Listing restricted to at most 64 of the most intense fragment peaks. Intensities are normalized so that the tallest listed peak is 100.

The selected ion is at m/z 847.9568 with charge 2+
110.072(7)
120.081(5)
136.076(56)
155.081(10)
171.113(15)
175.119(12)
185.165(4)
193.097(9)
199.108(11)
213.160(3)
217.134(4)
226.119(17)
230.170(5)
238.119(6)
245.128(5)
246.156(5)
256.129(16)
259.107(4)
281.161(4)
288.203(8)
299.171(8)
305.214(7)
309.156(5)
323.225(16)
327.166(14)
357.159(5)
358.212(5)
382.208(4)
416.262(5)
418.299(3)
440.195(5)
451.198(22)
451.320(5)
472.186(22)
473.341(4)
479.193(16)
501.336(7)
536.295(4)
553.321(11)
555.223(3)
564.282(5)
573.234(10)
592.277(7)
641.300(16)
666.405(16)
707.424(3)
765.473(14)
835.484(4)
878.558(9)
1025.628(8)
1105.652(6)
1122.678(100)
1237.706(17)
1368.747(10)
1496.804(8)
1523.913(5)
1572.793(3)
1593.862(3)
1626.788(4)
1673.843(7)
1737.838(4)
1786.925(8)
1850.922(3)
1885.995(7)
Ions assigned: 175.119 -> y1 +R, 288.203 -> y2 +L, 416.262 -> y3 +Q, 553.321 -> y4 +H, 666.405 -> y5 +L, 765.473 -> y6 +V, 878.558 -> y7 +L, 1025.628 -> y8 +F, 1122.678 -> y9 +P, 1237.706 -> y10 +D, 1368.747 -> y11 +M, 1496.804 -> y13 +GA, 1593.862 -> y14 +P, 199.108 -> b2 +TP, 256.129 -> b3 +G, 327.166 -> b4 +A, 573.234 -> b6 +MD, 536.295 -> y4-NH3, 1105.652 -> y9-NH3, 238.119 -> b3-H2O, 309.156 -> b4-H2O, 440.195 -> b5-H2O, 555.223 -> b6-H2O, 171.113 -> a2, 299.171 -> a4, 155.081 -> PG internal, 185.165 -> LV-CO internal, 213.160 -> LV internal, 217.134 -> PF-CO internal, 226.119 -> PGA internal, 245.128 -> PF internal, 357.159 -> PGAM internal, 358.212 -> PFL internal, 472.186 -> PGAMD internal, 707.424 -> PFLVLH internal, 110.072 -> Imm-H, 120.081 -> Imm-F
Rank 1: TPGAMDPFLVLHQLR [99%]
Formula: C77H123N21O20S
Theoretical neutral mass: 1693.8974 Da
Precursor mass error: +1.0 ppm
Intensity explained: 63%
Precursor neutral mass: 1693.899 Da
Order not shown by the fragments: none

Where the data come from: Organism: Python bivittatus. The sample: material: heart ventricle tissue; mixed: pooled feeding timepoints (TMT multiplex). The digest was prepared with trypsin. Measurements were performed with Q Exactive HF-X as the instrument. Fragment m/z values are singly charged equivalents where a charge could be assigned, and as recorded otherwise.